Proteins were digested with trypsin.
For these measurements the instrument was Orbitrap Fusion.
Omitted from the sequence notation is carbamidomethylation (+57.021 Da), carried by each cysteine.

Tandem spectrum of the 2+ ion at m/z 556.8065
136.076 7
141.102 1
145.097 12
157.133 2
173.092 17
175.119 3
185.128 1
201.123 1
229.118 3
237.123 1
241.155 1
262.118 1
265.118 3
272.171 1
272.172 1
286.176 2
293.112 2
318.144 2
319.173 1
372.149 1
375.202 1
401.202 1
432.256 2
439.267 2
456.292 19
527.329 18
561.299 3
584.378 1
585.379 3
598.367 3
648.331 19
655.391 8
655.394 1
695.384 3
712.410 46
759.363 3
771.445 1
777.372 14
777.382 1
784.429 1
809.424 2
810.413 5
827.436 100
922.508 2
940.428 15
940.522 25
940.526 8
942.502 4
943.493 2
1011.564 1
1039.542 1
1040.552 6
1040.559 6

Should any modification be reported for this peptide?
No reportable modification.

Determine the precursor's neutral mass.
M = (m/z − 1.00728) × 2 = 1111.598 Da.

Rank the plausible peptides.
TAIDGQAPALR, 0.99

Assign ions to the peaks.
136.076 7 n/a
141.102 1 n/a
145.097 12 a2
157.133 2 AI-CO internal
173.092 17 b2
175.119 3 y1
185.128 1 AI internal
201.123 1 ID-CO internal
229.118 3 ID internal
237.123 1 n/a
241.155 1 n/a
262.118 1 n/a
265.118 3 n/a
272.171 1 n/a
272.172 1 n/a
286.176 2 b3
293.112 2 n/a
318.144 2 n/a
319.173 1 n/a
372.149 1 DGQA internal
375.202 1 n/a
401.202 1 b4
432.256 2 n/a
439.267 2 y4-NH3
456.292 19 y4
527.329 18 y5
561.299 3 n/a
584.378 1 n/a
585.379 3 n/a
598.367 3 n/a
648.331 19 n/a
655.391 8 y6
655.394 1 n/a
695.384 3 y7-NH3
712.410 46 y7
759.363 3 n/a
771.445 1 n/a
777.372 14 n/a
777.382 1 n/a
784.429 1 n/a
809.424 2 y8-H2O
810.413 5 y8-NH3
827.436 100 y8
922.508 2 y9-H2O
940.428 15 n/a
940.522 25 y9
940.526 8 n/a
942.502 4 n/a
943.493 2 n/a
1011.564 1 y10
1039.542 1 n/a
1040.552 6 n/a
1040.559 6 n/a

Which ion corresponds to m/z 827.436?
The signal at m/z 827.436 is annotated y8: the last 8 residues (DGQAPALR), charge 1+.